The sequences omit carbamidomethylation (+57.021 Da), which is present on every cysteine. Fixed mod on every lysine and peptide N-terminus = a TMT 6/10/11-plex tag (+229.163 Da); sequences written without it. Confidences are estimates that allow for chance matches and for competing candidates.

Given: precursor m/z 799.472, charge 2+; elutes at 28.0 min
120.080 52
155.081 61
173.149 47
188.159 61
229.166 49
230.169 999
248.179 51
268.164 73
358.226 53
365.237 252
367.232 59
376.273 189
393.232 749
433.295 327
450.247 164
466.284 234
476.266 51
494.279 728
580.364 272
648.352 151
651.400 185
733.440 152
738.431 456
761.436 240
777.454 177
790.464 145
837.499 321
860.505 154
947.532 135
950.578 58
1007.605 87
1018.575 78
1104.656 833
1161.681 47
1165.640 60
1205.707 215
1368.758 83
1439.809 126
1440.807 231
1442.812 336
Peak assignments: 376.273 is y1 +K | 433.295 is y2 +G | 580.364 is y3 +F | 651.400 is y4 +A | 738.431 is y5 +S | 837.499 is y6 +V | 950.578 is y7 +I | 1007.605 is y8 +G | 1104.656 is y9 +P | 1205.707 is y10 +T | 393.232 is b1 +Y | 494.279 is b2 +T | 648.352 is b4 +PG | 761.436 is b5 +I | 860.505 is b6 +V | 947.532 is b7 +S | 1018.575 is b8 +A | 1165.640 is b9 +F | 476.266 is b2-H2O | 365.237 is a1 | 466.284 is a2 | 733.440 is a5 | 790.464 is parent-H2O^2+ | 155.081 is int(PG) | 268.164 is int(PGI) | 367.232 is int(PGIV) | 120.080 is immonium F | 230.169 is cleaved tag
Proposed sequence: YTPGIVSAFGK
Probability correct: 99%
Mods: only the fixed ones | Calculated mass: 1596.9281 Da | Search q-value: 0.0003 | Protein: ATP synthase peripheral stalk subunit OSCP, mitochondrial (ATP5O, A0A8V0Y9X9) | Neutral mass: 1596.929 Da

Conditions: Organism of origin: Gallus gallus. The study examines how reticuloendotheliosis virus infection changes the proteome of the chicken bursa of Fabricius over time. Uninfected control chickens were compared with chickens 7, 14, 21 and 28 days after intraperitoneal infection, three chickens per group, using TMT labelling with all groups pooled in each multiplexed set. Sample conditions: strain: specific-pathogen-free chicken; material: bursa of Fabricius; fraction: 5. Proteins were cut into peptides with trypsin. Fragmentation was carried out by HCD, with Q Exactive Plus as the instrument.